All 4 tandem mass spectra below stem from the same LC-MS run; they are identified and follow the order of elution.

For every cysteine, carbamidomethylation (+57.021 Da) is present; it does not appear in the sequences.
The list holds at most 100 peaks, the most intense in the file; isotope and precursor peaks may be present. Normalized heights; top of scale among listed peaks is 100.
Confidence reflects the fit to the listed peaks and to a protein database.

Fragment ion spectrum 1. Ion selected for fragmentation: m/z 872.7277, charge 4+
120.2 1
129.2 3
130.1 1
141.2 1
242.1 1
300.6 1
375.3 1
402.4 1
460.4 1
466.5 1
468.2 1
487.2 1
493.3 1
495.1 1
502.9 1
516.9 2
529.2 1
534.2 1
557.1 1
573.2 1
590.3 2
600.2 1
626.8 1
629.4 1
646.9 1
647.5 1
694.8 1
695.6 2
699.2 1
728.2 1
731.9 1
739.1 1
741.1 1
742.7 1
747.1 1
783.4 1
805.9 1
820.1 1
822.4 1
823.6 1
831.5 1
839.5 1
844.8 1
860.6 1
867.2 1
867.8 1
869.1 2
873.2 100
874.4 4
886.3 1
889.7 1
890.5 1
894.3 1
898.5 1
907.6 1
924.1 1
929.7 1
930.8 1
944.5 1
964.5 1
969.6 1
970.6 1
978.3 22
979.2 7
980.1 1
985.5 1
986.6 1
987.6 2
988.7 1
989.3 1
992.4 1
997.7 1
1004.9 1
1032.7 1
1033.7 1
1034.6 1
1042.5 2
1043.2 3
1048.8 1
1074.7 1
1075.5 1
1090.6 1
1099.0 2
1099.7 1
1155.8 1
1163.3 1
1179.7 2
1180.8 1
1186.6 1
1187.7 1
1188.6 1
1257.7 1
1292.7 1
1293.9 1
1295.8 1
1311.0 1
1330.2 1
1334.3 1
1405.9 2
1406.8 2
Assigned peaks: y20²⁺ = 978.3, y21²⁺ = 1042.5, y22²⁺ = 1099.0, b8 = 822.4, b9²⁺ = 460.4, b10²⁺ = 516.9, b11 = 1179.7, b12 = 1292.7, b13 = 1405.9, immonium F = 120.2, b11 13C = 1180.8, b13 13C = 1406.8
Candidates: {"[Gln->pyro-Glu]-QGLSRPEAPLFLIKPANTFRPSGASVAVPEAAGR": 0.90}
Backbone bonds with an ion: 7 of 33
Measured neutral mass: 3486.882 Da
Residues the ladder does not order: Q1-A8, P15-R34

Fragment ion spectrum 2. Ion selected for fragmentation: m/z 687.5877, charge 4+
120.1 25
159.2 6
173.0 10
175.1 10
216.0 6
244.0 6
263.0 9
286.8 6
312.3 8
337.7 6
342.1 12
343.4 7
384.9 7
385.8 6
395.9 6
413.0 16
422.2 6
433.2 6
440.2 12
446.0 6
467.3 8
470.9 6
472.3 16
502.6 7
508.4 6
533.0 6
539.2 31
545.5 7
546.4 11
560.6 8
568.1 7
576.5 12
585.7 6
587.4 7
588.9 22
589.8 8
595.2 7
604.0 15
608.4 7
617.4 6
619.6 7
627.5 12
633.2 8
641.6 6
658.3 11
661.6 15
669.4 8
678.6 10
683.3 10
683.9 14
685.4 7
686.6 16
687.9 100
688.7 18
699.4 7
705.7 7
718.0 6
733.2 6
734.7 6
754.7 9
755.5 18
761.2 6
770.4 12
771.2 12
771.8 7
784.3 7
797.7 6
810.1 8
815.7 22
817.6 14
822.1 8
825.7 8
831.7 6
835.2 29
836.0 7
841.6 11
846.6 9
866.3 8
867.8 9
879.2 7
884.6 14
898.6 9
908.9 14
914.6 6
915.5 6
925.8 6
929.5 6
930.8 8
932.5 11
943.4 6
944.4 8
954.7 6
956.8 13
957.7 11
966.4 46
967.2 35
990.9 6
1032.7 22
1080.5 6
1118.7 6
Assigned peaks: y1 = 175.1, y2 = 312.3, y3 = 440.2, y4 = 539.2, y6 = 817.6, y7 = 932.5, b5 = 641.6, b6 = 754.7, b9²⁺ = 560.6, b10²⁺ = 588.9, b14²⁺ = 835.2, b15²⁺ = 908.9, b16²⁺ = 966.4, y7-H2O = 914.6, b19³⁺ or b13²⁺ = 770.4, b7 or y21-H2O³⁺ = 867.8, immonium F = 120.1
Candidates: {"ERIELLLDHGSFEEFDMFVQHR": 0.99}
Backbone bonds with an ion: 11 of 21
Measured neutral mass: 2746.322 Da
Residues the ladder does not order: E1-L5, L7-H9, S11-E14, M17-F18

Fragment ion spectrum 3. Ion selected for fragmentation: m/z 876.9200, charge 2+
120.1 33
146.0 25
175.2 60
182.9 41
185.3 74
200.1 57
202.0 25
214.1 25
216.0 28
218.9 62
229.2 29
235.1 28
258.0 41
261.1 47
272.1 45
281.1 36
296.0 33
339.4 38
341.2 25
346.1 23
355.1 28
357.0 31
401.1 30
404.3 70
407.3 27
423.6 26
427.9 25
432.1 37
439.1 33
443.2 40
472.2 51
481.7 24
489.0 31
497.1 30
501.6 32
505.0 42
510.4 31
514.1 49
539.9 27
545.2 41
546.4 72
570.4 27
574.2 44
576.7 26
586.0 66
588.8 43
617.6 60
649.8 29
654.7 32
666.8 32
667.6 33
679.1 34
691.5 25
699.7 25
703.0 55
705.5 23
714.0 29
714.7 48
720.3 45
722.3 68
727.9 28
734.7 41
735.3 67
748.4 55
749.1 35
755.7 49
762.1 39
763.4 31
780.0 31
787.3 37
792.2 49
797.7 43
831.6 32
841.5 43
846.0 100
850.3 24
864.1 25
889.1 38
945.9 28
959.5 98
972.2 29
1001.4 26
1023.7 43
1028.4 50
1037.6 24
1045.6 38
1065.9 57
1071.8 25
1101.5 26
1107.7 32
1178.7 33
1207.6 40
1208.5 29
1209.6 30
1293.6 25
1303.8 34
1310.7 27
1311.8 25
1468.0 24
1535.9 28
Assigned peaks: y1 = 175.2, y4 = 546.4, y5 = 617.6, y6 = 748.4, y8²⁺ = 489.0, y9 = 1107.7, b4 = 432.1, b5 = 545.2, b11 = 1207.6
Candidates: {"SMNVITMEVMAELER": 0.90}
Backbone bonds with an ion: 8 of 14
Measured neutral mass: 1751.825 Da
Residues the ladder does not order: S1-V4, E8-V9, E12-E14

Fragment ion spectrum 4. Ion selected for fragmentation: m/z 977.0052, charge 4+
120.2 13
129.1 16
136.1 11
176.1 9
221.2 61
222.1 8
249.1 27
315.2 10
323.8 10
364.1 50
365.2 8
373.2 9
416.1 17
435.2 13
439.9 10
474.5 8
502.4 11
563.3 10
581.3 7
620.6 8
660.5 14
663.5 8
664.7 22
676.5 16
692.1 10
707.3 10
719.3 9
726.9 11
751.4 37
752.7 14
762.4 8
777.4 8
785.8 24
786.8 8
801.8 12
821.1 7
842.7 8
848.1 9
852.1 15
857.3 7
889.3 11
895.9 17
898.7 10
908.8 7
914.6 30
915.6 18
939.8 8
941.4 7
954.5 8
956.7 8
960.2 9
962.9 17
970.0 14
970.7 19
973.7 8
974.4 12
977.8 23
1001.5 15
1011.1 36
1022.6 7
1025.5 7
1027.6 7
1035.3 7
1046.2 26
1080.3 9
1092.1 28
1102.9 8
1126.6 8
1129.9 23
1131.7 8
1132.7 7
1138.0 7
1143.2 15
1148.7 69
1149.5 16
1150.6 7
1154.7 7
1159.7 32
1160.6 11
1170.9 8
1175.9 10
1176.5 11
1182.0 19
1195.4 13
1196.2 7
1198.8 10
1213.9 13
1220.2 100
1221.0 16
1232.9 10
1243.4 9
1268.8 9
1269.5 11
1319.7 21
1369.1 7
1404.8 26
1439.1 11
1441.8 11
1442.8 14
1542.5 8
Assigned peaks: y3 = 416.1, y4 = 563.3, y6 = 751.4, y7 = 914.6, y8 = 1027.6, y12 = 1441.8, y18²⁺ = 1046.2, y19²⁺ = 1102.9, y21²⁺ = 1159.7, y22²⁺ = 1195.4, y25²⁺ = 1369.1, y32³⁺ = 1148.7, b2 = 249.1, b3 = 364.1, b24²⁺ = 1232.9, a2 = 221.2, y16²⁺ or b28³⁺ = 960.2, immonium F = 120.2, immonium Y = 136.1, b3 13C = 365.2, y7 13C = 915.6
Candidates: {"TFDVGIAEQHAVTFAGGLATEGYKPFVAIYSTFLQR": 0.98}
Backbone bonds with an ion: 14 of 35
Measured neutral mass: 3903.992 Da
Residues the ladder does not order: T1-F2, G5-A11, V12-F14, A19-K24, P25-A28, S31-T32, L34-R36

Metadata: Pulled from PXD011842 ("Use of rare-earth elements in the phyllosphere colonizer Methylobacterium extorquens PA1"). Organism of origin: Methylorubrum extorquens PA1. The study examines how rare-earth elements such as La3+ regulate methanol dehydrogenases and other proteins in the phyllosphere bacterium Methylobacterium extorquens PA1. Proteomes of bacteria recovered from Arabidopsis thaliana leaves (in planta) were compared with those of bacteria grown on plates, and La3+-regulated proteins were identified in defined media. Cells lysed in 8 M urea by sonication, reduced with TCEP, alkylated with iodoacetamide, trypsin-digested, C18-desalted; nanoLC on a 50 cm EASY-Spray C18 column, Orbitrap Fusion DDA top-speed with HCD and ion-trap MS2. Recorded for this sample: strain: PA1; material: bacterial cells. The digesting enzyme was trypsin. Acquired on Orbitrap Fusion with HCD. Expect fragment mass errors of up to 0.5 m/z.